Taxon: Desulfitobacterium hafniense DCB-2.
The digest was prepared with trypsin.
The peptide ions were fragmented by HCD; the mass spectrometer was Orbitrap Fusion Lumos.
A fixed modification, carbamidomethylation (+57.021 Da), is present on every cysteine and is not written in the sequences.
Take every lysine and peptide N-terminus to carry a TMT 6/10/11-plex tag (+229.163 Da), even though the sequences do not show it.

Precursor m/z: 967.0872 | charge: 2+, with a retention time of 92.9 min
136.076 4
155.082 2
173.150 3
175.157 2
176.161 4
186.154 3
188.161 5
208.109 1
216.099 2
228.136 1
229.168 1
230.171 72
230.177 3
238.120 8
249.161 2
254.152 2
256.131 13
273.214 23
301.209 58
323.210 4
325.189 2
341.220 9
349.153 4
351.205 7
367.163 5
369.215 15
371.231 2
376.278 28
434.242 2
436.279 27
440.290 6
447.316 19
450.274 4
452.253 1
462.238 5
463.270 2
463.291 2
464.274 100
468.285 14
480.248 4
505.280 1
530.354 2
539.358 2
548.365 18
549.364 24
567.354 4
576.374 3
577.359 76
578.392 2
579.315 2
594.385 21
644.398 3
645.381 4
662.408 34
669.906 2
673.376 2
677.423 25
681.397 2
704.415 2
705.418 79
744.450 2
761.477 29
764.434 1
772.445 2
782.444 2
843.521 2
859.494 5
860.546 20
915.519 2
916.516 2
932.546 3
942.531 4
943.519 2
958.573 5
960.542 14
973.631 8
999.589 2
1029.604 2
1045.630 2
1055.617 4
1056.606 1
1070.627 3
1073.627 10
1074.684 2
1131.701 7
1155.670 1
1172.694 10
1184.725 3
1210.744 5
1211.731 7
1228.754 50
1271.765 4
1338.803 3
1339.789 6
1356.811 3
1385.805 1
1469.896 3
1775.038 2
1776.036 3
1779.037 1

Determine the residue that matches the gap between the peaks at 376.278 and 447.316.
A gap of 71.038 fits alanine (A), residue mass 71.037.

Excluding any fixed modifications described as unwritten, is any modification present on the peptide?
Nope.

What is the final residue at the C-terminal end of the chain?
K, that is, lysine.

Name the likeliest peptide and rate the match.
AYLQPGTIVVNTAK
Reliability: 0.99

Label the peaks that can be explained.
376.28: y1
447.32: y2
548.37: y3
662.41: y4
761.48: y5
860.55: y6
973.63: y7
1074.68: y8
1131.70: y9
1228.75: y10
1356.81: y11
1469.90: y12
301.21: b1
464.27: b2
577.36: b3
705.42: b4
859.49: b6
960.54: b7
1073.63: b8
1172.69: b9
1271.77: b10
1385.81: b11
530.35: y3-H2O
644.40: y4-H2O
645.38: y4-NH3
744.45: y5-NH3
843.52: y6-NH3
1210.74: y10-H2O
1211.73: y10-NH3
1338.80: y11-H2O
1339.79: y11-NH3
669.91: y11-H2O^2
942.53: b7-H2O
943.52: b7-NH3
1055.62: b8-H2O
1056.61: b8-NH3
1155.67: b9-NH3
273.21: a1
436.28: a2
549.36: a3
677.42: a4
932.55: a7
1045.63: a8
958.57: parent-NH3^2
155.08: int PG
216.10: int NT
238.12: int PGT-H2O
256.13: int PGT
369.22: int PGTI
371.23: int GTIV
468.29: int PGTIV
567.35: int PGTIVV
136.08: imm. Y
230.17: cleaved tag

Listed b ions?
b1, b2, b3, b4, b6, b7, b8, b9, b10 and b11.

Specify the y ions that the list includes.
y1, y2, y3, y4, y5, y6, y7, y8, y9, y10, y11 and y12.